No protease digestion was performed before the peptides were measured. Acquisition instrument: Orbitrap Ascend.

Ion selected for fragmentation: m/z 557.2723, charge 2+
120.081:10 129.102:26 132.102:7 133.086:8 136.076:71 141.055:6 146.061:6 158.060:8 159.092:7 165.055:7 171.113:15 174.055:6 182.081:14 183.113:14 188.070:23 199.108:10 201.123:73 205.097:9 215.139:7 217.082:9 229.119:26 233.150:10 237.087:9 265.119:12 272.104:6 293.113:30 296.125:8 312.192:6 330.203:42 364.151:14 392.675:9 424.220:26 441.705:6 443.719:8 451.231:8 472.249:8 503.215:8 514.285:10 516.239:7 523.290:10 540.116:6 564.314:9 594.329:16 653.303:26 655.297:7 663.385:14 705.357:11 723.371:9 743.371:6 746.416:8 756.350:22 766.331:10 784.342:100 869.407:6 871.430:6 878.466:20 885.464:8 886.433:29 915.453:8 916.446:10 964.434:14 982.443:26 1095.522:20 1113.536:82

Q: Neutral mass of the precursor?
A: The m/z less the proton mass (1.00728), all multiplied by 2, is 1112.530 Da.

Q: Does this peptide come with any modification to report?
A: None.

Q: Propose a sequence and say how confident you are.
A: ETREHMPTL
Posterior probability: 99%
Also possible: none

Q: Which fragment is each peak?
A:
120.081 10 unassigned
129.102 26 unassigned
132.102 7 y1
133.086 8 unassigned
136.076 71 unassigned
141.055 6 unassigned
146.061 6 unassigned
158.060 8 unassigned
159.092 7 unassigned
165.055 7 unassigned
171.113 15 unassigned
174.055 6 unassigned
182.081 14 unassigned
183.113 14 unassigned
188.070 23 unassigned
199.108 10 unassigned
201.123 73 unassigned
205.097 9 unassigned
215.139 7 y2-H2O
217.082 9 unassigned
229.119 26 unassigned
233.150 10 y2
237.087 9 unassigned
265.119 12 unassigned
272.104 6 unassigned
293.113 30 unassigned
296.125 8 unassigned
312.192 6 y3-H2O
330.203 42 y3
364.151 14 unassigned
392.675 9 b6²⁺
424.220 26 unassigned
441.705 6 unassigned
443.719 8 unassigned
451.231 8 unassigned
472.249 8 unassigned
503.215 8 unassigned
514.285 10 unassigned
516.239 7 b4
523.290 10 unassigned
540.116 6 unassigned
564.314 9 unassigned
594.329 16 unassigned
653.303 26 b5
655.297 7 unassigned
663.385 14 unassigned
705.357 11 unassigned
723.371 9 unassigned
743.371 6 unassigned
746.416 8 unassigned
756.350 22 a6
766.331 10 b6-H2O
784.342 100 b6
869.407 6 unassigned
871.430 6 unassigned
878.466 20 unassigned
885.464 8 unassigned
886.433 29 unassigned
915.453 8 unassigned
916.446 10 unassigned
964.434 14 b8-H2O
982.443 26 b8
1095.522 20 unassigned
1113.536 82 precursor

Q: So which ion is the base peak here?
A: The peak at m/z 784.342 is the ion b6, which here means the first 6 residues (ETREHM), charge 1+.

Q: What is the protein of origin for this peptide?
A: THO complex subunit 1 (THOC1, Q96FV9), residues 455 to 463.

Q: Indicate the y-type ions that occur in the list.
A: y1, y2 and y3.